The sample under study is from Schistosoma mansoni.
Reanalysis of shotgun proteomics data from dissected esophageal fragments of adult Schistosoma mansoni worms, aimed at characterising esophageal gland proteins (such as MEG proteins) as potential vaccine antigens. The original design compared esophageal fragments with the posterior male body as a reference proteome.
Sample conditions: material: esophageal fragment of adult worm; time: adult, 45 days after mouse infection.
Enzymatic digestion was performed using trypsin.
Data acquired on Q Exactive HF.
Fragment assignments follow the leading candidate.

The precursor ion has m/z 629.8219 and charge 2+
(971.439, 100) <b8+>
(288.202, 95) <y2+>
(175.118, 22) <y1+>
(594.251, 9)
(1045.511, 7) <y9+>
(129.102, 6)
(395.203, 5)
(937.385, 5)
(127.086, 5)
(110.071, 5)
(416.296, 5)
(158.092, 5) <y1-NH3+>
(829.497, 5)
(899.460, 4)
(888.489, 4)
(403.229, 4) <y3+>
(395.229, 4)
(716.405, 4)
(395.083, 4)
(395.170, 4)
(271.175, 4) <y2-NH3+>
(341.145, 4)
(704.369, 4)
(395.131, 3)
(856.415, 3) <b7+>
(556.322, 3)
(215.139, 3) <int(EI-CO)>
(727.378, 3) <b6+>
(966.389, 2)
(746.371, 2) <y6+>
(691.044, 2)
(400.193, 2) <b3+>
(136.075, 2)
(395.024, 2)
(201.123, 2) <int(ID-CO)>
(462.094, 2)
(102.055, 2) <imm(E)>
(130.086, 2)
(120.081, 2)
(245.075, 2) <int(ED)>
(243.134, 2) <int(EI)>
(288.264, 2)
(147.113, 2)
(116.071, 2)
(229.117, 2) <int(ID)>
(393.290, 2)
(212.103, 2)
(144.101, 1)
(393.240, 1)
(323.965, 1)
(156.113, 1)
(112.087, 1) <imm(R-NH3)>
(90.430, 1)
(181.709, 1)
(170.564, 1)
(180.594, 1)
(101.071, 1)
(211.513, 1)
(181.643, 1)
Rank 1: (cam)-RGEIDVEDLR, 0.70
Measured neutral mass: 1257.629 Da